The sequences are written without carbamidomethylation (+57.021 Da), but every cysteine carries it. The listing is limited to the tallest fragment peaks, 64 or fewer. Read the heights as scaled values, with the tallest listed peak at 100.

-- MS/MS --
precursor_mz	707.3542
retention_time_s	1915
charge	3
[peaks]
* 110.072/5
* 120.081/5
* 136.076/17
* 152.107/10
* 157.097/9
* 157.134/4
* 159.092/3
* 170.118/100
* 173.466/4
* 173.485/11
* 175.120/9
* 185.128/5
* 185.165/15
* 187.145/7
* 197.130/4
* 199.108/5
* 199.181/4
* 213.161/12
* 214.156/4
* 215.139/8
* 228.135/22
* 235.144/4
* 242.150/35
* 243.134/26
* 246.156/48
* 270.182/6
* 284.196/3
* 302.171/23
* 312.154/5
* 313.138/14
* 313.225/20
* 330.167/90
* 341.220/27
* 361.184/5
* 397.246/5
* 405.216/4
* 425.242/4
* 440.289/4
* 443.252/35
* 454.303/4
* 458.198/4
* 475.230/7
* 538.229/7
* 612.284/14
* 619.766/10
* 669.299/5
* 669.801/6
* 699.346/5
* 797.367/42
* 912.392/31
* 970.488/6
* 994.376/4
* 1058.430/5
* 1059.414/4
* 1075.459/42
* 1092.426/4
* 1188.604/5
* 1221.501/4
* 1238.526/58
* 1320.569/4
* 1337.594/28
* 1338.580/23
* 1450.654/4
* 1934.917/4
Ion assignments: 330.167 = b2, 1238.526 = y10, 246.156 = y2, 1075.459 = y9, 797.367 = y7, 242.150 = int. GAI, 443.252 = b3, 912.392 = y8, 1337.594 = y11, 341.220 = int. LVGA, 302.171 = a2, 228.135 = int. VGA, 136.076 = imm Y, 185.165 = int. LV-CO, 612.284 = y5, 313.138 = b2-NH3, 213.161 = int. LV, 619.766 = y10 2+, 175.120 = y1, 157.097 = int. VG, 538.229 = y9 2+, 475.230 = y4, 270.182 = int. LVG, 669.801 = y11 2+ isotope, 110.072 = imm H, 669.299 = y11 2+, 312.154 = b2-H2O, 361.184 = y3, 1058.430 = y9-NH3, 185.128 = int. AI, 1221.501 = y10-NH3, 458.198 = y4-NH3, 1320.569 = y11-NH3, 157.134 = int. AI-CO, 425.242 = b3-H2O, 284.196 = int. AIV
Candidate peptides:
1. DK[+86.0368]LVGAIVYYDGQHNDAR	0.90
Modifications: hydroxyisobutyrylation on K2; Monoisotopic mass: 2119.0334 Da; Precursor mass error: +3.5 ppm; Explained intensity: 69%; Bonds covered: 12 of 17; Taxon: Mus musculus; Observed mass: 2119.041 Da

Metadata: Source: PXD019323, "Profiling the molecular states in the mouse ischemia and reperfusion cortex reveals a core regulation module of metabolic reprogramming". Organism of origin: Mus musculus. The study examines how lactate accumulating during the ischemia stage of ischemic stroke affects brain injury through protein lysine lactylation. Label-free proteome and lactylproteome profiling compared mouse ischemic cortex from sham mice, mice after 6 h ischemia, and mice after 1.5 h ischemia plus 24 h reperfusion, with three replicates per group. Brain tissue lysed in 8 M urea, reduced, alkylated, trypsin digested; lactylpeptides enriched with pan anti-lactyllysine antibody beads; nanoLC (EASY-nLC 1000, 15 cm C18) on Q Exactive Plus, DDA top 12. enzyme=trypsin. MS instrument: Q Exactive Plus | fragmentation: HCD.